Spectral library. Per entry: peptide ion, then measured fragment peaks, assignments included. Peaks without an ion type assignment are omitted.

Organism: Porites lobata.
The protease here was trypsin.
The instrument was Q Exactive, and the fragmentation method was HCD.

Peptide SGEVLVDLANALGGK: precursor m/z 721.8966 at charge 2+
102.055 136 immonium E
117.066 54 a2+
129.102 43 y1-H2O+
145.061 256 b2+
147.113 44 y1+
157.134 65 int. LA-CO
185.128 45 int. LA
185.165 92 int. VL-CO
187.071 70 int. GE
201.123 75 int. EV-CO
204.134 57 y2+
213.160 145 int. VL
229.118 173 int. EV
246.108 48 a3+
256.092 38 b3-H2O+
257.124 38 int. ANA
261.155 276 y3+
274.103 999 b3+
286.140 96 int. GEV
328.186 48 int. LVD
345.177 164 a4+
355.161 95 b4-H2O+
373.171 410 b4+
374.239 122 y4+
399.223 30 int. GEVL
445.276 106 y5+
458.260 116 a5+
468.244 100 b5-H2O+
486.256 228 b5+
542.293 29 y6-NH3+
559.319 161 y6+
585.326 72 b6+
630.356 226 y7+
700.348 29 b7+
743.440 198 y8+
858.467 685 y9+
957.535 609 y10+
1070.620 432 y11+
1169.689 87 y12+
Posterior probability: 99%

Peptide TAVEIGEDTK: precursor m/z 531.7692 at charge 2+
74.061 121 a1+
84.045 89 immonium E-H2O
84.081 92 immonium K-NH3
86.097 623 immonium L/I
129.102 207 y1-H2O+
130.086 94 y1-NH3+
143.118 90 int. AV-CO
145.097 795 a2+
147.113 245 y1+
155.081 46 b2-H2O+
171.113 121 int. AV
173.092 999 b2+
187.071 68 int. GE
201.123 194 int. VE-CO
229.118 273 int. VE
230.150 44 y2-H2O+
248.160 238 y2+
254.149 101 b3-H2O+
272.160 143 b3+
300.155 67 int. AVE
363.187 73 y3+
401.203 95 b4+
549.251 340 y5+
662.335 369 y6+
773.366 117 y7-H2O+
791.377 288 y7+
890.446 256 y8+
Posterior probability: 99%

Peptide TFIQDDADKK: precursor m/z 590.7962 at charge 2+
84.045 37 immonium Q-NH3
84.081 72 immonium K-NH3
86.097 248 immonium L/I
101.071 63 immonium Q
120.081 81 immonium F
129.102 198 y1-H2O+
130.086 47 y1-NH3+
147.113 110 y1+
221.128 999 a2+
242.150 82 int. IQ
244.093 18 int. QD
244.129 25 int. DK
249.123 570 b2+
275.208 189 y2+
357.176 11 int. IQD
362.207 40 b3+
390.234 11 y3+
401.191 27 y7-H2O++
401.683 30 y7-NH3++
410.196 20 y7++
417.126 22 int. DDAD
461.272 29 y4+
466.738 116 y8++
540.271 58 y9++
576.298 60 y5+
581.790 24 precursor-H2O++
691.327 124 y6+
801.373 66 y7-H2O+
802.357 121 y7-NH3+
819.383 169 y7+
914.458 25 y8-H2O+
932.468 296 y8+
Posterior probability: 99%